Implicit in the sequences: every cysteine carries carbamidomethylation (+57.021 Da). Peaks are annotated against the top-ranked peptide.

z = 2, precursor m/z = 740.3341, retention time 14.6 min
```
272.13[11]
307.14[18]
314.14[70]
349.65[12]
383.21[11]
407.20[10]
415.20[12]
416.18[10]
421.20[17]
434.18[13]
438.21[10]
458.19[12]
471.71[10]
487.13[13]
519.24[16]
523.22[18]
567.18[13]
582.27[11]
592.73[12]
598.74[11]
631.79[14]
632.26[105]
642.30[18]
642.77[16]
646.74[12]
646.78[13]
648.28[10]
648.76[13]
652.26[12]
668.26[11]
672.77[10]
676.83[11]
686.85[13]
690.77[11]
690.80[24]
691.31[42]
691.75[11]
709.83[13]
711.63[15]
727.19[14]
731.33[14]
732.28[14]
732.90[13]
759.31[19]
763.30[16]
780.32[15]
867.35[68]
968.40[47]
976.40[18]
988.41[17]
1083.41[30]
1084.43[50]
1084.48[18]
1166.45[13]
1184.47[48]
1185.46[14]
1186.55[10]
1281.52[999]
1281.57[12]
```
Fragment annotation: y2 = 307.14; internal PTD = 314.14; y7(2+) = 434.18; y4 = 523.22; y10(2+) = 592.73; y11-H2O(2+) = 632.26; y5 = 652.26; y12(2+) = 690.80; precursor-H2O(2+) = 731.33; y6-NH3 = 763.30; y6 = 780.32; y7 = 867.35; y8 = 968.40; y9 = 1083.41; y10-H2O = 1166.45; y10 = 1184.47; y11 = 1281.52
Rank 1: VVPTDTSQETDCK
Confidence: 99%
Modifications: only the fixed ones
Molecular formula: C59H98N16O26S
Calculated mass: 1478.6559 Da
Mass error: -1.5 ppm
Explained intensity: 71%
Backbone bonds with an ion: 10 of 12
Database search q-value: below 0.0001
Observed mass: 1478.654 Da
Order not fixed by the main ion series: T10-D11, C12-K13

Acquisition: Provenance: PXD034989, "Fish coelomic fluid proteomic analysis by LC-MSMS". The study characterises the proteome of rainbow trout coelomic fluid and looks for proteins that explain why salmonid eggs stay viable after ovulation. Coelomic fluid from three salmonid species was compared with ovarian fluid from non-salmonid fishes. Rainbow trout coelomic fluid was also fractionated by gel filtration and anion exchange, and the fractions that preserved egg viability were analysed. The digestion used trypsin. Analysis was carried out on timsTOF Pro.